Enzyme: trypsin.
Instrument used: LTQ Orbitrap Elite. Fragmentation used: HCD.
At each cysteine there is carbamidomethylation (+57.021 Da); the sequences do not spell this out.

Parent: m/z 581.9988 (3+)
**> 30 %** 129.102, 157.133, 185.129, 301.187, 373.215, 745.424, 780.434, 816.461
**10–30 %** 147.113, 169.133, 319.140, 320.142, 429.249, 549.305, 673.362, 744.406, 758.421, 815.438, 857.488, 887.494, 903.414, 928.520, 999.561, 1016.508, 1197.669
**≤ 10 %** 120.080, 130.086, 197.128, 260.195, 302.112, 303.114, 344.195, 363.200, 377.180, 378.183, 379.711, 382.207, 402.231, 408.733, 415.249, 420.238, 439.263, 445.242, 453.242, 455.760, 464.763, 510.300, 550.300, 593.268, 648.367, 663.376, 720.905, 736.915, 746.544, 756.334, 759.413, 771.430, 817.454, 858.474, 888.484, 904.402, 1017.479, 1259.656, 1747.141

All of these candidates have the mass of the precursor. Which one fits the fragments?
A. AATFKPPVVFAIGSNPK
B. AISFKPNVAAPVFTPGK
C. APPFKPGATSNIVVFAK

The answer is AISFKPNVAAPVFTPGK, option B. Matched b and y ion counts: 2 for A, 22 for B and 2 for C.

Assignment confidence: very strong, 99%
Marked peaks: 120.080 -> immonium F; 129.102 -> y1-H2O; 130.086 -> y1-NH3; 147.113 -> y1; 157.133 -> a2; 169.133 -> internal PV-CO; 185.129 -> b2; 197.128 -> internal PV; 301.187 -> y3; 344.195 -> internal PVF; 363.200 -> internal SFK; 373.215 -> y7(2+); 379.711 -> b7(2+); 382.207 -> internal PNVA; 402.231 -> y4; 408.733 -> y8(2+); 420.238 -> b8-H2O(2+); 429.249 -> b8(2+); 439.263 -> internal KPNV; 445.242 -> internal PVFT; 453.242 -> internal PNVAA; 455.760 -> b9-H2O(2+); 464.763 -> b9(2+); 549.305 -> y5; 550.300 -> internal PNVAAP; 648.367 -> y6; 663.376 -> y13(2+); 736.915 -> y14(2+); 745.424 -> y7; 758.421 -> b7; 771.430 -> y15-H2O(2+); 780.434 -> y15(2+); 816.461 -> y8; 857.488 -> b8; 887.494 -> y9; 928.520 -> b9; 999.561 -> b10; 1197.669 -> y12